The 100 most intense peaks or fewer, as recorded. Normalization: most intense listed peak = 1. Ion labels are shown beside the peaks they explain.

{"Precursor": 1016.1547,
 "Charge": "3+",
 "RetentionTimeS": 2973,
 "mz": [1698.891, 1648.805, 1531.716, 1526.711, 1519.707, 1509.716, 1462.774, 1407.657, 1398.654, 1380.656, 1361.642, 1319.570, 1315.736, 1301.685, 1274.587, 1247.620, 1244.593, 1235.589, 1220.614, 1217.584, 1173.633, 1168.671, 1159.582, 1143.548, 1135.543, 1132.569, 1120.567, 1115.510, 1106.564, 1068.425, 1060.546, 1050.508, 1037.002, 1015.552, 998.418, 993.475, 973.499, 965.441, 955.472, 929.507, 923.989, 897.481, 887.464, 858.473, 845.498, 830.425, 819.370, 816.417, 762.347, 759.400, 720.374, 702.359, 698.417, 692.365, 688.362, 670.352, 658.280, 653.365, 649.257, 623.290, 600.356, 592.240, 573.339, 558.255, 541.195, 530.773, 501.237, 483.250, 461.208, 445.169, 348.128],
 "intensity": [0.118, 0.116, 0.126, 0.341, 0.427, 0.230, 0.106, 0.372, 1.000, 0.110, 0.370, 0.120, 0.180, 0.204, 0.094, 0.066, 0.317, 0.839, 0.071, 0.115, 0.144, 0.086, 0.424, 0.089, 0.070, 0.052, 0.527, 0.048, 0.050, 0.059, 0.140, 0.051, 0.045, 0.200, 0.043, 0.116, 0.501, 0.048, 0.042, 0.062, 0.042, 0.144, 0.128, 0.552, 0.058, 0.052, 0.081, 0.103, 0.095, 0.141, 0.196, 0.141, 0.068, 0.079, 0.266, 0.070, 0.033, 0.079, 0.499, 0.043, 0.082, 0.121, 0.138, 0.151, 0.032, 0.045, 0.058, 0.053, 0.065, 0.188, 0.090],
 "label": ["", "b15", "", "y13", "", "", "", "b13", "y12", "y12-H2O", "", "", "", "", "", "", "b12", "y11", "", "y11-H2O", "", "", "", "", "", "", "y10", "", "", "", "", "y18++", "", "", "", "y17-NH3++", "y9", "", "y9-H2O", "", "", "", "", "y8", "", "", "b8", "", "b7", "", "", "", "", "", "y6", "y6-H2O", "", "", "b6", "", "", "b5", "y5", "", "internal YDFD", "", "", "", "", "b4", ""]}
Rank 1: (+27.99)-GFDPFGLGKPAEYLQYDFDGLDQNLAK [strong, 85%]
Mods: formylation on the N-terminus | Monoisotopic mass: 3045.4396 Da | Precursor error: +0.9 ppm | Bond coverage: 16 of 26 | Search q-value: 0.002 | Precursor neutral mass: 3045.442 Da

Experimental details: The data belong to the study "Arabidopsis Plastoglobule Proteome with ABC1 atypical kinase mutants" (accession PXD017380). Material from Arabidopsis thaliana was analysed. Sample conditions: strain: Col-0; time: 2.5 weeks growth; medium: soil, 16 hour photoperiod. Enzymatic digestion was performed using trypsin. Instrument used: Q Exactive.